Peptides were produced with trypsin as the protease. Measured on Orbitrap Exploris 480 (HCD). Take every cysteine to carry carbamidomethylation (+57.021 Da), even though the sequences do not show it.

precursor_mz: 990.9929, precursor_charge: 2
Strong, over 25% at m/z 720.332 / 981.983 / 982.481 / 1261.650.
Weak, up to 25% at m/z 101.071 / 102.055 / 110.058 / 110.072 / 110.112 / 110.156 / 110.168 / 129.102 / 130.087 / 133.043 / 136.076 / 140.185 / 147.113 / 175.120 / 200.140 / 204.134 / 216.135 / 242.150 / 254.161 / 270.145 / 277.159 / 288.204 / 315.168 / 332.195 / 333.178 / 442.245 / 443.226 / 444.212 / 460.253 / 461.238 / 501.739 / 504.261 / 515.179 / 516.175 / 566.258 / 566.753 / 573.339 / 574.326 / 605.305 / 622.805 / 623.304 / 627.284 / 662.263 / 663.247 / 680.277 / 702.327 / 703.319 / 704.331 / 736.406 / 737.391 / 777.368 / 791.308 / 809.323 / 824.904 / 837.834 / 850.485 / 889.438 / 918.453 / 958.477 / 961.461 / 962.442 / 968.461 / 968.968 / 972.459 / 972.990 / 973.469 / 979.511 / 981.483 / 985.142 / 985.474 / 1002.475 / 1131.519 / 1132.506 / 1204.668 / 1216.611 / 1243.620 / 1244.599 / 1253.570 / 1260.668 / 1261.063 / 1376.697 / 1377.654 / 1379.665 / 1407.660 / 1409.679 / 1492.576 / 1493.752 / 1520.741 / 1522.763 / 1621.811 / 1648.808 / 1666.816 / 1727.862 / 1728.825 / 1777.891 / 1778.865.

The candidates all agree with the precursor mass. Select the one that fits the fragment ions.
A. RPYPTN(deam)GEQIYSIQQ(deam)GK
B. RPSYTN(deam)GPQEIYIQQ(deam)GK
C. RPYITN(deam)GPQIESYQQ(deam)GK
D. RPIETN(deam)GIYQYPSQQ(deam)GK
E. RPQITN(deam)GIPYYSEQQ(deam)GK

Choice B (RPSYTN(deam)GPQEIYIQQ(deam)GK).

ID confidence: 0.98
Ion assignments: 720.332 -> b6 | 1261.650 -> y11 | 982.481 -> precursor-NH3++ | 981.983 -> precursor-H2O++ | 129.102 -> y1-H2O | 1520.741 -> b13 | 1244.599 -> b11 | 1648.808 -> b14 | 204.134 -> y2 | 737.391 -> y6 | 461.238 -> y4 | 333.178 -> y3 | 1407.660 -> b12 | 1131.519 -> b10 | 566.258 -> b10++ | 443.226 -> y4-H2O | 574.326 -> y5 | 315.168 -> y3-H2O | 623.304 -> b11++ 13C | 444.212 -> y4-NH3 | 136.076 -> imm Y | 704.331 -> b12++ | 622.805 -> b11++ | 254.161 -> b2 | 605.305 -> b5 | 101.071 -> imm Q | 147.113 -> y1 | 850.485 -> y7 | 1002.475 -> b9 | 777.368 -> b7 | 703.319 -> b6-NH3 | 1379.665 -> a12 | 702.327 -> b6-H2O | 504.261 -> b4 | 1243.620 -> y11-H2O | 1376.697 -> y12 | 242.150 -> internal-IQ | 979.511 -> y8 | 824.904 -> b14++ | 277.159 -> internal-IY | 130.087 -> y1-NH3 | 102.055 -> imm E | 889.438 -> b15++ | 501.739 -> b9++